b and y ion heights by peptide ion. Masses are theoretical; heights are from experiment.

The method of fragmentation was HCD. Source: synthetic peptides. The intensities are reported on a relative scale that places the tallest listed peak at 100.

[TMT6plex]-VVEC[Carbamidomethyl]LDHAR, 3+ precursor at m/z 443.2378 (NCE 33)
175.119 28 y1
192.111 23 y3++
246.156 25 y2
249.625 9 y4++
306.167 5 y5++
329.239 50 b1
383.215 91 y3
386.182 7 y6++
428.307 72 b2
498.242 79 y4
500.237 2 y8++
541.779 2 b7++
557.350 100 b3
577.297 1 b8++
611.326 30 y5
717.380 39 b4
771.357 16 y6
830.464 2 b5
900.399 5 y7
945.491 11 b6
999.468 3 y8

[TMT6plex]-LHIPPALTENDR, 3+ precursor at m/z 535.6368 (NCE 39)
175.119 15 y1
240.660 5 b2++
290.146 1 y2
297.202 4 b3++
343.254 35 b1
345.729 4 b4++
404.189 6 y3
458.230 17 y8++
480.313 100 b2
506.757 22 y9++
533.231 5 y4
593.397 29 b3
634.279 17 y5
747.363 16 y6
818.400 17 y7
915.453 32 y8
1012.506 6 y9

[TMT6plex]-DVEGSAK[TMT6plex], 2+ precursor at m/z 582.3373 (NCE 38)
345.197 100 b1
376.276 81 y1
444.266 36 b2
447.313 19 y2
573.308 70 b3
591.366 88 y4
630.330 25 b4
717.362 30 b5
720.409 59 y5
788.399 21 b6
819.477 58 y6

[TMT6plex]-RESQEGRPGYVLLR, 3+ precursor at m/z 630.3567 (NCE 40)
175.119 100 y1
193.639 3 b1++
258.161 1 b2++
288.203 8 y2
301.677 2 b3++
365.706 2 b4++
386.271 8 b1
401.287 6 y3
409.250 10 y7++
430.227 5 b5++
458.738 4 b6++
500.355 7 y4
515.811 29 y9++
536.788 13 b7++
585.315 10 b8++
602.346 6 b3
613.826 3 b9++
644.362 3 y11++
663.419 8 y5
687.878 15 y12++
695.357 13 b10++
720.440 18 y6
730.405 7 b4
744.891 17 b11++
752.399 11 y13++
801.433 16 b12++
817.493 85 y7
857.976 18 b13++
859.447 26 b5
916.469 11 b6

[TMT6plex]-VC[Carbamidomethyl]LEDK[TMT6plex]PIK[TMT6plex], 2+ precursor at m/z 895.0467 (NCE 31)
329.239 22 b1
376.276 40 y1
472.339 91 y4++
489.269 12 b2
489.360 5 y2
529.852 6 y5++
586.413 42 y3
602.353 17 b3
707.412 22 b8++
730.931 24 y8++
731.396 20 b4
846.423 100 b5
943.670 96 y4
1058.697 17 y5
1187.740 11 y6
1203.681 23 b6
1300.734 6 b7
1413.818 15 b8
1460.855 18 y8

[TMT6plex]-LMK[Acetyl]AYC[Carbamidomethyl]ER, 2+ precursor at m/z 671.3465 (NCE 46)
175.119 100 y1
304.162 17 y2
343.254 69 b1
464.192 8 y3
474.295 34 b2
627.255 6 y4
644.400 51 b3
698.293 8 y5
715.437 26 b4
868.398 5 y6
878.501 3 b5
999.439 7 y7

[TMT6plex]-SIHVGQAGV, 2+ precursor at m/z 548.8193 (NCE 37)
118.086 5 y1
175.108 10 y2
246.145 7 y3
317.202 14 b1
333.710 25 b4++
362.221 46 b5++
374.203 1 y4
426.250 71 b6++
430.286 64 b2
431.225 2 y5
461.769 19 b7++
490.280 13 b8++
530.293 1 y6
567.345 100 b3
666.414 17 b4
723.435 20 b5
851.494 4 b6
922.531 1 b7

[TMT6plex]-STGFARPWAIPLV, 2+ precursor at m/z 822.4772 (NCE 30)
231.170 11 y2
317.202 9 b1
328.223 69 y3
418.250 7 b2
425.243 4 b6++
441.307 4 y4
602.327 30 b9++
622.340 4 b4
658.869 100 b10++
707.396 27 b11++
763.938 50 b12++
849.478 8 b6
1203.647 8 b9
1226.704 7 y11
1316.731 46 b10
1327.752 7 y12

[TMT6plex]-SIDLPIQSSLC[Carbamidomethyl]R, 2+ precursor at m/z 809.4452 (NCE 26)
175.119 11 y1
317.202 11 b1
430.286 12 b2
535.266 2 y4
545.313 100 b3
622.298 4 y5
658.397 36 b4
750.356 4 y6
755.450 2 b5
868.534 8 b6
960.493 37 y8
996.593 7 b7
1073.577 76 y9
1083.625 2 b8
1170.657 3 b9
1188.604 13 y10
1283.741 3 b10
1301.688 7 y11
1443.771 6 b11

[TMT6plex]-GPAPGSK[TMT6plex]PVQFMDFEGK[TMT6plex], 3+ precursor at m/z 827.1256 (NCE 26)
287.192 21 b1
376.276 14 y1
433.297 36 y2
455.282 29 b3
527.326 57 b7++
562.340 14 y3
625.387 43 b9++
689.416 43 b10++
709.408 64 y4
713.866 7 y10++
762.951 36 b11++
824.435 21 y5
828.471 43 b12++
885.984 100 b13++
955.476 21 y6
959.518 14 b14++
1013.048 36 y14++
1024.040 36 b15++
1097.093 21 y16++
1102.544 21 y7
1230.603 7 y8
1426.724 14 y10